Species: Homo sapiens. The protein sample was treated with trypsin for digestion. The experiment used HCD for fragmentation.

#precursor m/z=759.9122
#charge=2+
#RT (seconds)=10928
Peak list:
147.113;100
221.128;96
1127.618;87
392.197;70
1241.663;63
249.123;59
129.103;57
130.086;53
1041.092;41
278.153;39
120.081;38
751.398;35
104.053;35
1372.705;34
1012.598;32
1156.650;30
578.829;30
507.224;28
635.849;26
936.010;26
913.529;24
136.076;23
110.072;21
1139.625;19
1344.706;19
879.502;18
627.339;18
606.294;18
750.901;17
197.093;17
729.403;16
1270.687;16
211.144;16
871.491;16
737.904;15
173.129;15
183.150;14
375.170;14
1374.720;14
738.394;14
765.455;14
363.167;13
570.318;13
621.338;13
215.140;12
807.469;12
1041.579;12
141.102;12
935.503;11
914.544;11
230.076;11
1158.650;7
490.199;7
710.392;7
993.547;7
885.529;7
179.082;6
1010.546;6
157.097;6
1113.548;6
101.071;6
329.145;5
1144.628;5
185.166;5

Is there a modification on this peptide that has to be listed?
None to report.

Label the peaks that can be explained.
147.113 (y1 +K); 278.153 (y2 +M); 392.197 (y3 +N); 507.224 (y4 +D); 606.294 (y5 +V); 1156.650 (y10); 578.829 (y10++); 1270.687 (y11 +N); 635.849 (y11++); 249.123 (b2 +TF); 363.167 (b3 +N); 729.403 (b6 +PIR); 913.529 (b8 +AI); 1012.598 (b9 +V); 1127.618 (b10 +D); 1241.663 (b11 +N); 621.338 (b11++); 1372.705 (b12 +M); 129.103 (y1-H2O); 130.086 (y1-NH3); 375.170 (y3-NH3); 490.199 (y4-NH3); 1041.579 (y9-H2O); 1139.625 (y10-NH3); 570.318 (y10-NH3++); 627.339 (y11-NH3++); 221.128 (a2); 885.529 (a8); 1344.706 (a12); 750.901 (p-H2O++); 751.398 (p-NH3++); 183.150 (internal PI-CO); 211.144 (internal PI); 230.076 (internal DN); 329.145 (internal VDN); 104.053 (immonium M); 120.081 (immonium F)

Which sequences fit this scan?
TFNPIRAIVDNMK (99%)